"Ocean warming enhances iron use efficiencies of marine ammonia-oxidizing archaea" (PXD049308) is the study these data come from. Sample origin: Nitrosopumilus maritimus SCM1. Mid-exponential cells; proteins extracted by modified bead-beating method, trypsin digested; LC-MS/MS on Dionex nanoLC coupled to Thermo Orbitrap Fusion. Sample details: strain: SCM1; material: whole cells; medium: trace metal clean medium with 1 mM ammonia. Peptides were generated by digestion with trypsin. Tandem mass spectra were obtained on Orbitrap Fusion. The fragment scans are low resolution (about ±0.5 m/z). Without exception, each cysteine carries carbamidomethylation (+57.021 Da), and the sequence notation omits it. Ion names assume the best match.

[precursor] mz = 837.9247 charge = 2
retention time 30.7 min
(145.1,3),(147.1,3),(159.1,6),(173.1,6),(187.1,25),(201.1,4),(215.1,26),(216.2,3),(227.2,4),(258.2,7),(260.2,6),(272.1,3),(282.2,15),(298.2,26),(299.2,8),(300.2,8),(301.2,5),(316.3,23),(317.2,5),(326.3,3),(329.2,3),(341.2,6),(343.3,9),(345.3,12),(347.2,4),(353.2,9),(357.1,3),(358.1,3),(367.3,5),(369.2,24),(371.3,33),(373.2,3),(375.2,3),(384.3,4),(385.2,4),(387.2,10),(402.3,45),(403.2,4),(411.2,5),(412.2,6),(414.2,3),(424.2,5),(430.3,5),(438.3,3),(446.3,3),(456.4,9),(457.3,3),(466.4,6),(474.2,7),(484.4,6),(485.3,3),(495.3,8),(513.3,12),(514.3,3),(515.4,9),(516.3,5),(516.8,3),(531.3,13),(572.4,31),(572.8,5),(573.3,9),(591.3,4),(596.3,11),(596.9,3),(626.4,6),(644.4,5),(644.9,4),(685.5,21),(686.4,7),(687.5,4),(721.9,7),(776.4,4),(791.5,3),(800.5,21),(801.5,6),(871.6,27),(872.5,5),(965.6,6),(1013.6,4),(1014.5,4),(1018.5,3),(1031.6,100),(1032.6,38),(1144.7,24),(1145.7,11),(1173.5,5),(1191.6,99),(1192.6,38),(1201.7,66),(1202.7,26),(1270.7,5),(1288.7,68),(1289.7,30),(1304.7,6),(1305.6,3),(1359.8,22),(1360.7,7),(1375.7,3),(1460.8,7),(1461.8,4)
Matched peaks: y1 at 147.1, y3 at 345.3, y4 at 402.3, y5 at 515.4, y6 at 572.4, y7 at 685.5, y8 at 800.5, y9 at 871.6, y10 at 1031.6, y11 at 1144.7, y11(2+) at 572.8, y12 at 1201.7, y13 at 1288.7, y13(2+) at 644.9, y14 at 1359.8, y15 at 1460.8, b2 at 215.1, b3 at 316.3, b4 at 387.2, b5 at 474.2, b6 at 531.3, b7 at 644.4, y4-H2O at 384.3, y4-NH3 at 385.2, y10-H2O at 1013.6, y10-NH3 at 1014.5, y13-H2O at 1270.7, b3-H2O at 298.2, b4-H2O at 369.2, b5-H2O at 456.4, b6-H2O at 513.3, b7-H2O at 626.4, a2 at 187.1, a5 at 446.3, a8 at 776.4, y4 iso1 at 403.2, y7 iso1 at 686.4, y8 iso1 at 801.5, y9 iso1 at 872.5, y10 iso1 at 1032.6, y11 iso1 at 1145.7, y12 iso1 at 1202.7, y13 iso1 at 1289.7, y14 iso1 at 1360.7, y15 iso1 at 1461.8
Candidate: DVTASGICADIGLGPTK
Estimated confidence: confident
Modifications: only the fixed ones; Molecular formula: C70H119N19O26S; Calculated monoisotopic mass: 1673.8294 Da; Precursor error: +3.2 ppm; Explained intensity: 65%; Backbone bonds with an ion: 14 of 16; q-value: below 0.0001; Order taken from the database: D1-V2, P15-T16